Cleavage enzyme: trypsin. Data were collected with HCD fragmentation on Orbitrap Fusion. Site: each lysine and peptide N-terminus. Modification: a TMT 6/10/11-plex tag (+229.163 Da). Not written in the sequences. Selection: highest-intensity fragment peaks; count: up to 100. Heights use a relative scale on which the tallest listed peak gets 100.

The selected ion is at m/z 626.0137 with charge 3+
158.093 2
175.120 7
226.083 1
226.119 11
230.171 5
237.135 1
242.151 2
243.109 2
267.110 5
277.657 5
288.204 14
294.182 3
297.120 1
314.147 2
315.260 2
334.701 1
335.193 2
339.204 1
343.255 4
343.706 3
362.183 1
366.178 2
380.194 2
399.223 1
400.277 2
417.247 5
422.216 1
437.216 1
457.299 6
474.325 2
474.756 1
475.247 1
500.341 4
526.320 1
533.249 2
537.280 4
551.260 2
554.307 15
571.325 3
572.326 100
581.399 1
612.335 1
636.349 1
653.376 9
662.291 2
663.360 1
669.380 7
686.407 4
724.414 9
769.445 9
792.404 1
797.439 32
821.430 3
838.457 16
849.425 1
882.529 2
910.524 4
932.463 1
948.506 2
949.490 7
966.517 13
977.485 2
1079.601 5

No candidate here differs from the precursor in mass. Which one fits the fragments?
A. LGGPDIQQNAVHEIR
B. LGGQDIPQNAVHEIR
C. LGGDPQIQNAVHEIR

Option C, LGGDPQIQNAVHEIR. b and y ions with a match: 14 for A, 13 for B and 17 for C.

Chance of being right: 0.99
Peak annotations: y1-NH3 (158.09); y1 (175.12); PQ internal (226.12); tag ion (230.17); VH internal (237.14); QI internal (242.15); QN internal (243.11); HE internal (267.11); y4^2+ (277.66); y2 (288.20); QNA internal (314.15); a1 (315.26); PQI internal (339.20); b1 (343.26); HEI-H2O internal (362.18); VHE internal (366.18); HEI internal (380.19); b2 (400.28); y3 (417.25); NAVH internal (422.22); AVHE internal (437.22); b3 (457.30); y8-H2O^2+ (474.76); y8-NH3^2+ (475.25); y4-NH3 (537.28); y4 (554.31); b4 (572.33); y5-NH3 (636.35); y5 (653.38); b5 (669.38); y6 (724.41); a6 (769.45); b6 (797.44); y7-NH3 (821.43); y7 (838.46); a7 (882.53); b7 (910.52); y8-H2O (948.51); y8-NH3 (949.49); y8 (966.52); y9 (1079.60)